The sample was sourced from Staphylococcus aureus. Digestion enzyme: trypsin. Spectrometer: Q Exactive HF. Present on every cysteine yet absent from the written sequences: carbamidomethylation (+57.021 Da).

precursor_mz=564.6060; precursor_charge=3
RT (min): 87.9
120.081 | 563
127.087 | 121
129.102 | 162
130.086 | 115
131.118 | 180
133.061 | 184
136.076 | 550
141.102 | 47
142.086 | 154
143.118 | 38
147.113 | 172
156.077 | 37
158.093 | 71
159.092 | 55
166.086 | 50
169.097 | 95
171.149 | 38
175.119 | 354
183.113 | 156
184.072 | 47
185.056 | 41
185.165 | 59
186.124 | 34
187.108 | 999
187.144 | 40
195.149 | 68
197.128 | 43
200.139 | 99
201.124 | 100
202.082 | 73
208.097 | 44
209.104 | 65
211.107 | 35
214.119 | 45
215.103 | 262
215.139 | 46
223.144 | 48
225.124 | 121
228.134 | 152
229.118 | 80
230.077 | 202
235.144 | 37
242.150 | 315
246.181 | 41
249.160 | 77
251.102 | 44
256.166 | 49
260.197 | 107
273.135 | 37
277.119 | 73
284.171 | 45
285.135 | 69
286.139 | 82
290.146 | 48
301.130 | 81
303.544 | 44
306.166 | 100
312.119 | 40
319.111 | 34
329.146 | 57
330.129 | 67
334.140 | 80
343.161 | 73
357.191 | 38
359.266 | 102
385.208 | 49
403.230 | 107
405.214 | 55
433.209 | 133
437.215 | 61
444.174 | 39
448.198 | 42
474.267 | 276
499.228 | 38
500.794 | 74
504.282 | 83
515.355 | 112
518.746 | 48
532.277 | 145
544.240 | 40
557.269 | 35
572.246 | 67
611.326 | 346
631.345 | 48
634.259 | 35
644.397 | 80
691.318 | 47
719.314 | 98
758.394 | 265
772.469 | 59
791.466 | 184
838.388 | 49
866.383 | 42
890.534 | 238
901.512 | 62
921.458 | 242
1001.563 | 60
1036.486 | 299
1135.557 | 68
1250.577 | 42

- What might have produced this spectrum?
  DVINDVDYFHALDR, confident

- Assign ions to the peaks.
  120.081 is immonium F, 136.076 is immonium Y, 158.093 is y1-17, 175.119 is y1, 187.108 is a2, 200.139 is int. IN-28, 201.124 is int. LD-28, 202.082 is int. ND-28, 209.104 is int. HA, 215.103 is b2, 228.134 is int. IN, 229.118 is int. LD, 230.077 is int. ND, 285.135 is int. FH, 290.146 is y2, 306.166 is y5(2+), 329.146 is int. NDV, 330.129 is int. DVD, 343.161 is int. IND, 403.230 is y3, 437.215 is int. HALD, 444.174 is int. NDVD, 448.198 is int. YFH, 474.267 is y4, 518.746 is y8(2+), 611.326 is y5, 758.394 is y6, 921.458 is y7, 1036.486 is y8, 1135.557 is y9, 1250.577 is y10

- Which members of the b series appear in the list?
  b2.

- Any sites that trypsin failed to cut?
  It has none.

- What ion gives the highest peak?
  The peak at m/z 187.108 comes from a2, that is, the first 2 residues (DV), charge 1+, minus CO.

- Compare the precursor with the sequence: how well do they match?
  Computed m/z 564.6056, giving +0.6 ppm error.